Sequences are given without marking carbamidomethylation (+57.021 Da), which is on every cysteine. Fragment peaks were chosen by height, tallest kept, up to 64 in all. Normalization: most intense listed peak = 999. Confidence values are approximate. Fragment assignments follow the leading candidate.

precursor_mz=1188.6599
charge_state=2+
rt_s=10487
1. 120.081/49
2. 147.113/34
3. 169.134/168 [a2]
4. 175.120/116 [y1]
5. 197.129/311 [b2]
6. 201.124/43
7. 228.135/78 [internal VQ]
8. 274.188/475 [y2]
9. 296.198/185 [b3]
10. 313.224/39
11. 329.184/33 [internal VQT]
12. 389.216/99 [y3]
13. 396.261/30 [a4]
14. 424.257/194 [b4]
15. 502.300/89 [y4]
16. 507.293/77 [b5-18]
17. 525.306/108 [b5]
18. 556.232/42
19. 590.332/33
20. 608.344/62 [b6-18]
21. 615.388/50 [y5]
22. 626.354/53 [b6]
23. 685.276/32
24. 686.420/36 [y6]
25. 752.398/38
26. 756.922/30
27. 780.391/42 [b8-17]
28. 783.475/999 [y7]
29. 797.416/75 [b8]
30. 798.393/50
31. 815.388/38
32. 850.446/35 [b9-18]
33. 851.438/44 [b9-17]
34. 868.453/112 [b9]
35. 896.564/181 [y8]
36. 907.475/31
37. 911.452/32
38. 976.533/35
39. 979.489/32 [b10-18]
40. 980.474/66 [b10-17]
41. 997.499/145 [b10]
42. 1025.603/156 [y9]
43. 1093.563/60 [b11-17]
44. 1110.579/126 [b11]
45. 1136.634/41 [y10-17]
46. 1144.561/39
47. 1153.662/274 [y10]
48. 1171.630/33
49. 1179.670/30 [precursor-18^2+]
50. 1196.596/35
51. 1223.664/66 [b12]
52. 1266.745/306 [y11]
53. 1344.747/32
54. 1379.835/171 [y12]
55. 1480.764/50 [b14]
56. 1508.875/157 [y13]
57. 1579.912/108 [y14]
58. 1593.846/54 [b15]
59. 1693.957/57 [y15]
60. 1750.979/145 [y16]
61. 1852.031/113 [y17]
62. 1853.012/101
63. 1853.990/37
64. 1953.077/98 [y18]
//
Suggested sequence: PVVQTTGNAEIIQEIPALLDVR, very high
PTMs: none; Calculated monoisotopic mass: 2375.3060 Da; Cleavages seen: 20 of 21; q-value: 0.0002; Protein match: Neutral cholesterol ester hydrolase 1 (NCEH1, F1NF25); Organism: Gallus gallus; Observed mass: 2375.305 Da; Order taken from the database: P1-V2

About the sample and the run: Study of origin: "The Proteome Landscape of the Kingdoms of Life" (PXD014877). Experimental condition: organism: Gallus gallus; fraction: high-pH fraction 7. Protease: trypsin. Setup: Q Exactive, HCD.